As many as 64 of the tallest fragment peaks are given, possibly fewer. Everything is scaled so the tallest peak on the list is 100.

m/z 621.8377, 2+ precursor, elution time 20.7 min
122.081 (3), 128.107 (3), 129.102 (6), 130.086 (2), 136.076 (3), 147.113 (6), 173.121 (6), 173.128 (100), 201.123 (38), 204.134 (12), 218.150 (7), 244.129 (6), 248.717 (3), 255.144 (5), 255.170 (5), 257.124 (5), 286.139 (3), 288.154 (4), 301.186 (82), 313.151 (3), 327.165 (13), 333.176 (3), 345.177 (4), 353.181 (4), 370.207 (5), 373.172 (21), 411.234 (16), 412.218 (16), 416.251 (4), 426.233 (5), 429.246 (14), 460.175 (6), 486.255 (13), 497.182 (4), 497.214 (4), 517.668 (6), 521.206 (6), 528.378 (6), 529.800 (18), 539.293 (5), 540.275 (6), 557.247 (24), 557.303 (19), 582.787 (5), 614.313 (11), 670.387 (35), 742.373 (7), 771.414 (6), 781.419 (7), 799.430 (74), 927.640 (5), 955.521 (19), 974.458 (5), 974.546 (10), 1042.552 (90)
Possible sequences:
- SISGVEIQQPGK - confident, 99%
Calculated mass: 1241.6616 Da
Bonds covered: 10 of 11
Species: Spironucleus salmonicida
Observed mass: 1241.661 Da
Assigned peaks:
122.081 3 n/a
128.107 3 n/a
129.102 6 y(1)-H2O
130.086 2 y(1)-NH3
136.076 3 n/a
147.113 6 y(1)
173.121 6 n/a
173.128 100 a(2)
201.123 38 b(2)
204.134 12 y(2)
218.150 7 n/a
244.129 6 internal SGV
248.717 3 n/a
255.144 5 n/a
255.170 5 n/a
257.124 5 internal QQ
286.139 3 internal GVE
288.154 4 b(3)
301.186 82 y(3)
313.151 3 n/a
327.165 13 b(4)-H2O
333.176 3 n/a
345.177 4 b(4)
353.181 4 n/a
370.207 5 internal IQQ
373.172 21 internal SGVE
411.234 16 y(4)-H2O
412.218 16 y(4)-NH3
416.251 4 n/a
426.233 5 b(5)-H2O
429.246 14 y(4)
460.175 6 n/a
486.255 13 n/a
497.182 4 n/a
497.214 4 n/a
517.668 6 n/a
521.206 6 n/a
528.378 6 n/a
529.800 18 n/a
539.293 5 n/a
540.275 6 y(5)-NH3
557.247 24 n/a
557.303 19 y(5)
582.787 5 n/a
614.313 11 n/a
670.387 35 y(6)
742.373 7 n/a
771.414 6 n/a
781.419 7 y(7)-H2O
799.430 74 y(7)
927.640 5 n/a
955.521 19 y(9)
974.458 5 n/a
974.546 10 n/a
1042.552 90 y(10)

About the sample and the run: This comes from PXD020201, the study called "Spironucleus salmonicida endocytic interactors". Sample species: Spironucleus salmonicida. Native anti-HA co-immunoprecipitation from wild-type and HA-CHC transgenic S. salmonicida trophozoites without cross-linking; SDS-PAGE, Instant blue staining, in-gel trypsin digestion; label-free LC-MS/MS on Orbitrap Fusion Lumos; Scaffold spectral-count filtering. The sample: extract: native anti-HA co-immunoprecipitation eluate. The proteins underwent trypsin digestion. The spectra were recorded on Orbitrap Fusion Lumos.